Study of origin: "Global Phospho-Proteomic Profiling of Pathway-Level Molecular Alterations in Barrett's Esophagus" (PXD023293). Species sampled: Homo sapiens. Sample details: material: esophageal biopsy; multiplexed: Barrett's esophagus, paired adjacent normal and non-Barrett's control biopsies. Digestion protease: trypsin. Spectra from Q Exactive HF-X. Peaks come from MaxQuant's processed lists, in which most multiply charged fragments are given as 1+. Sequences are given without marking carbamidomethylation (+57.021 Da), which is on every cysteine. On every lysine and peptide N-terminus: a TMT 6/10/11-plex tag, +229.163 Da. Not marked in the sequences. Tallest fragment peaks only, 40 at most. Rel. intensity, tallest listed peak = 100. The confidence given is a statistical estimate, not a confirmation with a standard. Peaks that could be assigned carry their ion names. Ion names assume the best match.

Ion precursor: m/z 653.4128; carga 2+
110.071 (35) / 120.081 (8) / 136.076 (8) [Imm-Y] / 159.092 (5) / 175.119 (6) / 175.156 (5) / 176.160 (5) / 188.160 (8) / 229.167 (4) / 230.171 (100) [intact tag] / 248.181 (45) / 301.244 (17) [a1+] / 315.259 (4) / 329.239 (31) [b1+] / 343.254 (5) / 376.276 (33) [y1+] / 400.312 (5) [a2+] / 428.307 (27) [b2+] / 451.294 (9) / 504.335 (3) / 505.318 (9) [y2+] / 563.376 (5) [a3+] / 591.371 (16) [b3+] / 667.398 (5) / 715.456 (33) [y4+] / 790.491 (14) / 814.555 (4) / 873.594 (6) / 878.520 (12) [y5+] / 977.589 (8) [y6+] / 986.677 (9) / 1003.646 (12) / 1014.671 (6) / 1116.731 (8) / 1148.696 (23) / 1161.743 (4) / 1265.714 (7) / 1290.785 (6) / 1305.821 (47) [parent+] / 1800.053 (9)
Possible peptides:
1. VVYPLEK, probability 0.98
Molecular formula: C57[13C]8H106N10[15N]2O15 | Calculated monoisotopic mass: 1304.8110 Da | Precursor mass error: +0.1 ppm | Share of listed intensity explained: 58% | Cleavages seen: 5 of 6 | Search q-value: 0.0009 | Source protein: H/ACA ribonucleoprotein complex subunit DKC1 (DKC1, O60832) | Protein positions: 285-291 | Protein's organism: Homo sapiens | Observed mass: 1304.811 Da